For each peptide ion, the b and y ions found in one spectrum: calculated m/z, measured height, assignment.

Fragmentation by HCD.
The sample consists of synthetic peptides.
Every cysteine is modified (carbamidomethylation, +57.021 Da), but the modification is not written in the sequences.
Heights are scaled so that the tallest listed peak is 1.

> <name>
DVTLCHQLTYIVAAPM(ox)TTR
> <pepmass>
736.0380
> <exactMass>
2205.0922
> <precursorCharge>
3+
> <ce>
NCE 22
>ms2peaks
311.155 | 0.19 "y5^2+"; 346.673 | 0.12 "y6^2+"; 382.192 | 0.04 "y7^2+"; 431.726 | 0.08 "y8^2+"; 534.761 | 0.08 "b9^2+"
616.292 | 0.42 "b10^2+"; 621.302 | 1.00 "y5"; 672.834 | 0.83 "b11^2+"; 692.340 | 0.58 "y6"; 722.369 | 0.60 "b12^2+"
757.887 | 0.38 "b13^2+"; 763.377 | 0.90 "y7"; 793.406 | 0.15 "b14^2+"; 862.445 | 0.48 "y8"; 889.440 | 0.04 "y15^2+"
945.982 | 0.04 "y16^2+"; 967.467 | 0.08 "b8"; 975.529 | 0.15 "y9"; 1068.514 | 0.15 "b9"; 1231.578 | 0.35 "b10"
1344.662 | 0.25 "b11"
//

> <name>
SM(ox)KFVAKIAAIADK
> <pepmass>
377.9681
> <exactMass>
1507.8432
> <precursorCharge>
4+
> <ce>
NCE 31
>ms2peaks
147.113 | 0.58 "y1"; 167.092 | 0.03 "y3^2+"; 223.634 | 0.04 "y4^2+"; 235.075 | 0.17 "b2"; 262.140 | 0.49 "y2"
333.177 | 1.00 "y3"; 363.170 | 0.08 "b3"; 404.723 | 0.05 "b7^2+"; 415.261 | 0.06 "y8^2+"; 446.261 | 0.22 "y4"
450.779 | 0.06 "y9^2+"; 461.265 | 0.05 "b8^2+"; 496.784 | 0.07 "b9^2+"; 500.314 | 0.08 "y10^2+"; 510.238 | 0.11 "b4"
517.298 | 0.09 "y5"; 532.302 | 0.05 "b10^2+"; 588.335 | 0.14 "y6"; 609.307 | 0.11 "b5"; 680.344 | 0.12 "b6"
701.419 | 0.12 "y7"; 808.439 | 0.05 "b7"; 829.514 | 0.08 "y8"
//

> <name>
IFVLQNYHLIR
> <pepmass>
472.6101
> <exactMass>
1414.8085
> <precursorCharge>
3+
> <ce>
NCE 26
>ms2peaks
175.119 | 0.07 "y1"; 261.160 | 0.26 "b2"; 288.203 | 0.05 "y2"; 360.228 | 0.06 "b3"; 401.287 | 0.07 "y3"
408.230 | 0.02 "y6^2+"; 472.259 | 0.32 "y7^2+"; 528.801 | 0.52 "y8^2+"; 538.346 | 0.08 "y4"; 578.335 | 1.00 "y9^2+"
651.870 | 0.51 "y10^2+"; 701.409 | 0.05 "y5"; 815.452 | 0.19 "y6"; 943.511 | 0.16 "y7"; 1056.595 | 0.07 "y8"
1128.620 | 0.02 "b9"
//

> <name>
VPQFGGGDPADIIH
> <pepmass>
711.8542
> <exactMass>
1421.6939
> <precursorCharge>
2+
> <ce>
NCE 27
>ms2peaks
156.077 | 0.57 "y1"; 197.128 | 0.10 "b2"; 269.161 | 0.15 "y2"; 325.187 | 0.11 "b3"; 382.245 | 0.09 "y3"
472.255 | 0.11 "b4"; 497.272 | 0.03 "y4"; 529.277 | 0.04 "b5"; 613.794 | 0.06 "y12^2+"; 662.320 | 1.00 "y13^2+"
665.362 | 0.34 "y6"; 758.347 | 0.23 "b8"; 780.389 | 0.02 "y7"; 837.410 | 0.03 "y8"; 894.432 | 0.08 "y9"
951.453 | 0.27 "y10"; 1041.464 | 0.16 "b11"; 1098.521 | 0.37 "y11"; 1154.548 | 0.12 "b12"; 1226.580 | 0.05 "y12"
1267.632 | 0.15 "b13"
//

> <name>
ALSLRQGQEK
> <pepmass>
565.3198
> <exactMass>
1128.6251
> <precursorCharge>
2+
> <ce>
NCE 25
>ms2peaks
147.113 | 0.54 "y1"; 185.128 | 0.46 "b2"; 272.160 | 0.11 "b3"; 276.155 | 0.31 "y2"; 373.201 | 0.04 "y6^2+"
404.214 | 0.04 "y3"; 427.746 | 0.06 "b8^2+"; 429.743 | 0.15 "y7^2+"; 461.235 | 0.11 "y4"; 473.259 | 1.00 "y8^2+"
492.267 | 0.06 "b9^2+"; 529.801 | 0.24 "y9^2+"; 541.346 | 0.22 "b5"; 589.294 | 0.09 "y5"; 669.404 | 0.11 "b6"
726.426 | 0.11 "b7"; 745.395 | 0.17 "y6"; 854.484 | 0.43 "b8"; 858.479 | 0.07 "y7"; 945.511 | 0.63 "y8"
983.527 | 0.67 "b9"
//

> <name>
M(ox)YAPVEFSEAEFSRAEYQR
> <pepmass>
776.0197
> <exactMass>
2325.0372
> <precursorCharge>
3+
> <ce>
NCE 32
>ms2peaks
175.119 | 0.05 "y1"; 311.106 | 0.26 "b2"; 382.143 | 0.24 "b3"; 466.241 | 0.04 "y3"; 628.805 | 0.04 "y10^2+"
666.321 | 0.02 "y5"; 736.842 | 0.04 "y12^2+"; 810.376 | 0.14 "y13^2+"; 866.388 | 0.02 "b15^2+"; 874.897 | 0.15 "y14^2+"
924.432 | 0.08 "y15^2+"; 972.958 | 1.00 "y16^2+"; 1008.477 | 0.24 "y17^2+"; 1056.522 | 0.01 "y8"; 1090.008 | 0.03 "y18^2+"
//

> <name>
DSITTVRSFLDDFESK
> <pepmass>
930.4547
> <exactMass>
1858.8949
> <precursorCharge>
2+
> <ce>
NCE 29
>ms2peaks
147.113 | 0.29 "y1"; 234.145 | 1.00 "y2"; 363.187 | 0.29 "y3"; 510.256 | 0.57 "y4"; 625.283 | 0.43 "y5"
872.941 | 0.86 "y15^2+"; 1120.600 | 0.29 "b10"; 1235.627 | 0.57 "b11"; 1350.654 | 0.86 "b12"; 1497.722 | 0.29 "b13"
1626.765 | 0.71 "b14"
//

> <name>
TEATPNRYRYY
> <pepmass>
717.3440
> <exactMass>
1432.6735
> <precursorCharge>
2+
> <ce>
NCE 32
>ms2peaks
182.081 | 0.06 "y1"; 231.098 | 0.94 "b2"; 302.135 | 0.52 "b3"; 345.145 | 0.10 "y2"; 403.182 | 0.10 "b4"
467.730 | 0.04 "y6^2+"; 501.246 | 0.10 "y3"; 516.257 | 0.17 "y7^2+"; 545.275 | 0.46 "b9^2+"; 566.780 | 0.06 "y8^2+"
602.299 | 1.00 "y9^2+"; 626.807 | 0.10 "b10^2+"; 664.309 | 0.15 "y4"; 666.820 | 0.08 "y10^2+"; 770.379 | 0.06 "b7"
933.442 | 0.04 "b8"; 934.453 | 0.04 "y6"; 1031.506 | 0.12 "y7"; 1203.591 | 0.02 "y9"
//

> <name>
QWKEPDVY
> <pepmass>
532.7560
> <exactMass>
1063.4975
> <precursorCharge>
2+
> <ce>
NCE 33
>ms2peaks
182.081 | 1.00 "y1"; 281.150 | 0.14 "y2"; 315.145 | 0.05 "b2"; 335.171 | 0.01 "b5^2+"; 392.685 | 0.06 "b6^2+"
442.219 | 0.02 "b7^2+"; 443.240 | 0.02 "b3"; 493.229 | 0.14 "y4"; 572.283 | 0.10 "b4"; 622.272 | 0.02 "y5"
750.367 | 0.12 "y6"; 784.362 | 0.16 "b6"; 883.431 | 0.04 "b7"; 936.446 | 0.03 "y7"
//

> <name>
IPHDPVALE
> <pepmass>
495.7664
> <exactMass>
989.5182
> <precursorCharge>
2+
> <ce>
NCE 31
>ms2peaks
148.060 | 0.75 "y1"; 211.144 | 0.03 "b2"; 261.145 | 0.44 "y2"; 330.179 | 0.04 "b6^2+"; 332.182 | 0.03 "y3"
348.203 | 0.05 "b3"; 365.698 | 0.04 "b7^2+"; 463.230 | 0.21 "b4"; 528.303 | 0.01 "y5"; 560.283 | 0.03 "b5"
659.351 | 0.22 "b6"; 730.388 | 1.00 "b7"; 843.472 | 0.20 "b8"; 877.441 | 0.01 "y8"
//

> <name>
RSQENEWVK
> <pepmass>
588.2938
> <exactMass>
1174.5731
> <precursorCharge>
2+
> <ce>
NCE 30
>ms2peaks
147.113 | 0.73 "y1"; 246.181 | 0.36 "y2"; 372.667 | 0.12 "b6^2+"; 432.261 | 0.15 "y3"; 465.707 | 0.13 "b7^2+"
466.727 | 0.05 "y7^2+"; 501.242 | 0.09 "b4"; 615.284 | 0.12 "b5"; 744.327 | 1.00 "b6"; 930.406 | 0.85 "b7"
1029.475 | 0.68 "b8"
//

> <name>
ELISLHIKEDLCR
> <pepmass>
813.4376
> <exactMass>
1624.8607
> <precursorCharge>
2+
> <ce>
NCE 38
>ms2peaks
175.119 | 0.50 "y1"; 243.134 | 0.71 "b2"; 356.218 | 0.14 "b3"; 443.250 | 0.13 "b4"; 448.234 | 0.64 "y3"
467.245 | 0.04 "y7^2+"; 535.774 | 0.14 "y8^2+"; 563.261 | 0.21 "y4"; 635.832 | 0.08 "y10^2+"; 692.303 | 0.23 "y5"
693.393 | 0.13 "b6"; 820.398 | 1.00 "y6"; 933.482 | 0.78 "y7"; 1070.541 | 0.73 "y8"; 1183.625 | 0.19 "y9"
1270.657 | 0.31 "y10"
//

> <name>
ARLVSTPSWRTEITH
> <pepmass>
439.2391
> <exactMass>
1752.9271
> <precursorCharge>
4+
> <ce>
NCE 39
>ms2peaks
156.077 | 1.00 "y1"; 228.146 | 0.32 "b2"; 257.124 | 0.19 "y2"; 264.169 | 0.02 "b5^2+"; 341.230 | 0.23 "b3"
376.193 | 0.02 "y9^3+"; 440.298 | 0.19 "b4"; 471.743 | 0.04 "y7^2+"; 515.259 | 0.12 "y8^2+"; 527.330 | 0.14 "b5"
563.786 | 0.07 "y9^2+"; 628.378 | 0.05 "b6"; 756.400 | 0.01 "y6"; 942.479 | 0.02 "y7"; 1029.511 | 0.03 "y8"
//

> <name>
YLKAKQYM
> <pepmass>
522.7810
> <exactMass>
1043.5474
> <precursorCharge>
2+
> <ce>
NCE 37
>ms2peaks
150.058 | 0.57 "y1"; 277.155 | 0.25 "b2"; 313.122 | 0.35 "y2"; 366.724 | 0.08 "b6^2+"; 384.707 | 0.22 "y6^2+"
405.250 | 0.08 "b3"; 441.180 | 0.13 "y3"; 441.249 | 0.10 "y7^2+"; 476.287 | 0.27 "b4"; 569.275 | 0.37 "y4"
604.382 | 0.12 "b5"; 640.312 | 0.50 "y5"; 732.440 | 0.32 "b6"; 768.407 | 1.00 "y6"; 881.491 | 0.17 "y7"
895.504 | 0.03 "b7"
//